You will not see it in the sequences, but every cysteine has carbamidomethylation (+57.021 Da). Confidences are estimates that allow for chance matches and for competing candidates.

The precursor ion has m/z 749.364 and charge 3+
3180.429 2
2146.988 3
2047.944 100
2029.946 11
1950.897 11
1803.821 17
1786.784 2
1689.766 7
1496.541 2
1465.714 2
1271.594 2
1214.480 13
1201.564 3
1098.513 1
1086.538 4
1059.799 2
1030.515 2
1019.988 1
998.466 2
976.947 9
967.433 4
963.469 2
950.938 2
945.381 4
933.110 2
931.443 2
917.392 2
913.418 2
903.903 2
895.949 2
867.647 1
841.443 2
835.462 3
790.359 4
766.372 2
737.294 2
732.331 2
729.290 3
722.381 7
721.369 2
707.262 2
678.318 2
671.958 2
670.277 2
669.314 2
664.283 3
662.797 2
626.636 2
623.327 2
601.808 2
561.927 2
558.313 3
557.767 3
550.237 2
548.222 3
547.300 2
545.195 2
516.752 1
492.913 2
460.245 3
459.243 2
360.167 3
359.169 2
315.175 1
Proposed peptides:
1) VVPFNNCTLDHDLYVFHR | near certain, 99%
Modifications: only the fixed ones
Formula: C102H148N28O28S
Monoisotopic mass: 2245.0739 Da
Explained intensity: 58%
Cleavages seen: 10 of 17
Protein: Cilia- and flagella-associated protein 61 (Cfap61, Q8CEL2)
Residues: 455-472
Protein's organism: Mus musculus
Neutral mass: 2245.070 Da
Order not fixed by the main ion series: N6-L9, H11-L13, F16-R18
Assigned peaks:
3180.429 2 ?
2146.988 3 y17+
2047.944 100 y16+
2029.946 11 y16-H2O+
1950.897 11 y15+
1803.821 17 y14+
1786.784 2 y14-NH3+
1689.766 7 y13+
1496.541 2 ?
1465.714 2 ?
1271.594 2 ?
1214.480 13 ?
1201.564 3 y9+
1098.513 1 ?
1086.538 4 y8+
1059.799 2 ?
1030.515 2 ?
1019.988 1 ?
998.466 2 ?
976.947 9 ?
967.433 4 y15-NH3++
963.469 2 ?
950.938 2 ?
945.381 4 ?
933.110 2 ?
931.443 2 ?
917.392 2 ?
913.418 2 ?
903.903 2 ?
895.949 2 ?
867.647 1 ?
841.443 2 ?
835.462 3 ?
790.359 4 ?
766.372 2 ?
737.294 2 ?
732.331 2 ?
729.290 3 ?
722.381 7 ?
721.369 2 y5+
707.262 2 ?
678.318 2 ?
671.958 2 ?
670.277 2 ?
669.314 2 ?
664.283 3 ?
662.797 2 ?
626.636 2 ?
623.327 2 ?
601.808 2 ?
561.927 2 ?
558.313 3 y4+
557.767 3 ?
550.237 2 ?
548.222 3 ?
547.300 2 ?
545.195 2 ?
516.752 1 ?
492.913 2 ?
460.245 3 ?
459.243 2 y3+
360.167 3 ?
359.169 2 int. PFN
315.175 1 ?

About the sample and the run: The biological source of the sample is Mus musculus. Experimental condition: material: sperm from caudal epididymis; time: 8 weeks old; multiplexed genotypes: Tmem232 knockout and wild type. Protein cleavage by trypsin. Acquisition was done on timsTOF Pro. These are deconvoluted peaks, so an ion of higher charge, the precursor included, can appear at its 1+ m/z.